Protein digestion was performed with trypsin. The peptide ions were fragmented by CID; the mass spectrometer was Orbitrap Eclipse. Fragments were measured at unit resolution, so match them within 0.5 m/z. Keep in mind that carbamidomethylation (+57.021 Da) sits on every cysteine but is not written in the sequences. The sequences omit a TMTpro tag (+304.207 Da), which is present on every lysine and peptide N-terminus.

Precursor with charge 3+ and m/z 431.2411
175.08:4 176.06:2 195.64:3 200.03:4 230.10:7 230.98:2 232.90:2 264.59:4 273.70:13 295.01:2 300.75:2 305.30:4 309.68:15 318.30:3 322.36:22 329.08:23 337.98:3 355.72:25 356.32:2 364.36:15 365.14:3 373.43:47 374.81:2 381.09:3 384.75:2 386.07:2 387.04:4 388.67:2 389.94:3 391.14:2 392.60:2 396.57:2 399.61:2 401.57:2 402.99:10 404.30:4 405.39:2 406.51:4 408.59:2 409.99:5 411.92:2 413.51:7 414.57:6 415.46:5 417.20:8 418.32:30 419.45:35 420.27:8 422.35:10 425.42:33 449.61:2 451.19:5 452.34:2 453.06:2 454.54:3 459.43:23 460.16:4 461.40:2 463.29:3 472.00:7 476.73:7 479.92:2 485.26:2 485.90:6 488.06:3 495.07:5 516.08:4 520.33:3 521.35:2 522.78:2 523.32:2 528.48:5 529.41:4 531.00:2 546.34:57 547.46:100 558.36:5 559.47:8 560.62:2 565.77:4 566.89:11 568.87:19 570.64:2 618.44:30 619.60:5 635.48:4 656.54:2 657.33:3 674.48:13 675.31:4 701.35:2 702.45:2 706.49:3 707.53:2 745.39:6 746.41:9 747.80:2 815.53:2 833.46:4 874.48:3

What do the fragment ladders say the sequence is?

Neutral precursor mass: 1290.701 Da, from m/z 431.2411 at charge 3+.

y ions read from the C-terminal end; the starting point is water plus a proton (19.018):
y2 322.36: +303.34 = a gap consistent with F + R, or M(+15.99) + R
y3 459.43: +137.07 = H
y4 546.34: +86.91 = S
y5 674.48: +128.14 = Q
y6 745.39: +70.91 = A
y7 874.48: +129.09 = E
Remaining mass between the last y ion and MH+: 417.23 = L/I with the terminal +304.21

b ladder (N-terminus first), start = proton (1.007):
b1 418.32: +417.31 = L/I with the terminal +304.21
b2 547.46: +129.14 = E
b3 618.44: +70.98 = A
b4 746.41: +127.97 = Q
b5 833.46: +87.05 = S
The gap from the last b ion to the whole peptide (MH+, less water) is 440.24, which corresponds to unidentified residues

Result: LEAQSH[303.34 Da], incomplete where a mass is shown. Mass does not tell L from I, so L stands for either.

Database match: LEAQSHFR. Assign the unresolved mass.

FR accounts for the 303.34 gap (calc. 303.170).
Its calculated mass is 1290.701 Da, and the precursor gives 1290.701.

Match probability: 0.99
Peak identities: 322.36 -> y2; 459.43 -> y3; 546.34 -> y4; 273.70 -> y4++; 674.48 -> y5; 745.39 -> y6; 373.43 -> y6++; 874.48 -> y7; 418.32 -> b1; 547.46 -> b2; 618.44 -> b3; 746.41 -> b4; 833.46 -> b5; 364.36 -> y6-H2O++; 329.08 -> y5-H2O++ or y5-NH3++; 425.42 -> precursor-H2O+++; 619.60 -> b3 isotope; 675.31 -> y5 isotope